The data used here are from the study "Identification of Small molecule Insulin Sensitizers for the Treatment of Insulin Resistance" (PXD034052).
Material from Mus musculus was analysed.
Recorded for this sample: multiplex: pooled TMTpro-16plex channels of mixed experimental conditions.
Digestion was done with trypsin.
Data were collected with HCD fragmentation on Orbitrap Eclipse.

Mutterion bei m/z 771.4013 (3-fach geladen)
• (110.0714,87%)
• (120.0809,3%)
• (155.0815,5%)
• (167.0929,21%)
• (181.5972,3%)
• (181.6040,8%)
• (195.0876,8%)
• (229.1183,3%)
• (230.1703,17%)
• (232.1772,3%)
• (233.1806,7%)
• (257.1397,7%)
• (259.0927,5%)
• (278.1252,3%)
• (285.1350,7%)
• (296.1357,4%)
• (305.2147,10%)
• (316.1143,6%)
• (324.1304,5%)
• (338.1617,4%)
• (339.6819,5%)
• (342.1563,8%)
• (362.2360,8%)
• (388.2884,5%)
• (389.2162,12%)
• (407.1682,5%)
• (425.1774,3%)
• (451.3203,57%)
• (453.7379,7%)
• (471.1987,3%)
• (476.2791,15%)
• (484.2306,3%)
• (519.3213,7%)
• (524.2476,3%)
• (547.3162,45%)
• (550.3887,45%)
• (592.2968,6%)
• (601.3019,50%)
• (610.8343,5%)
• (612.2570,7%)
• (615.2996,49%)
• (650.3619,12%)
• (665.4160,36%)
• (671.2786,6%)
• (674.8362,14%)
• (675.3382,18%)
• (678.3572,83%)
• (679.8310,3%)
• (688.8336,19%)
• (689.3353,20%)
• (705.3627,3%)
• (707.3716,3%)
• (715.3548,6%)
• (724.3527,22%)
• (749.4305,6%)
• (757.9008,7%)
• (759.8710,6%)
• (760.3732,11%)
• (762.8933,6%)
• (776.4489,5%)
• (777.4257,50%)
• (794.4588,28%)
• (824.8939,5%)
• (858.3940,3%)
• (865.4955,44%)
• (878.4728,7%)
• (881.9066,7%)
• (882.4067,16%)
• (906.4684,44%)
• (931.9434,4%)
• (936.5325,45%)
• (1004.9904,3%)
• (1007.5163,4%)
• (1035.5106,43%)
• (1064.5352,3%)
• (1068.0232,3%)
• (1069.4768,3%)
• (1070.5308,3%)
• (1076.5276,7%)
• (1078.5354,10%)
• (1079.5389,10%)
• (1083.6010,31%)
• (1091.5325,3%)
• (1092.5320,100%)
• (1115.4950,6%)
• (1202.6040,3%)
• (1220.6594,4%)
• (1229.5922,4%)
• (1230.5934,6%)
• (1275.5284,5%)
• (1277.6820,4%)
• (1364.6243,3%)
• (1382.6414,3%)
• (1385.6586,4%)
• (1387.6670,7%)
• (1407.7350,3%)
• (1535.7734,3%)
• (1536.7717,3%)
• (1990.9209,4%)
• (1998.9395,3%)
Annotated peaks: 1092.5320 b8, 110.0714 imm H, 678.3572 b4, 451.3203 y1, 777.4257 b5, 615.2996 b9 2+, 547.3162 b3, 550.3887 y2, 936.5325 y6, 865.4955 y5, 906.4684 b6, 1035.5106 b7, 665.4160 y3, 1083.6010 y7, 794.4588 y4, 724.3527 b11 2+, 167.0929 int. GH-CO, 689.3353 b10 2+ 13C, 688.8336 b10 2+, 476.2791 b2, 389.2162 y4-NH3 2+, 650.3619 a4, 760.3732 b12 2+ 13C, 305.2147 tag ion, 195.0876 int. GH, 362.2360 b1, 342.1563 int. GHF, 285.1350 int. HF, 519.3213 a3, 257.1397 int. HF-CO, 878.4728 a6, 881.9066 b14 2+, 759.8710 b12 2+, 749.4305 a5, 316.1143 int. EEG, 1230.5934 b9 13C, 259.0927 int. EE, 324.1304 int. EGH, 776.4489 y4-H2O, 610.8343 y8 2+, 1229.5922 b9, 1007.5163 a7, 1277.6820 y9, 1220.6594 y8, 120.0809 imm F, 679.8310 b10-H2O 2+, 229.1183 int. VE, 471.1987 int. EGHF, 1064.5352 a8, 1536.7717 y11 13C, 1535.7734 y11
Peptide: [+304.2071]-GNAMVEEGHFAAEDVK[+304.2071]
Match probability: 0.99
Elemental formula: C88[13C]14H160N22[15N]4O32S | Theoretical neutral mass: 2311.1764 Da | Error: +2.5 ppm | Backbone bonds with an ion: 15 of 15 | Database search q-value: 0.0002 | Residues whose order the peaks leave open: none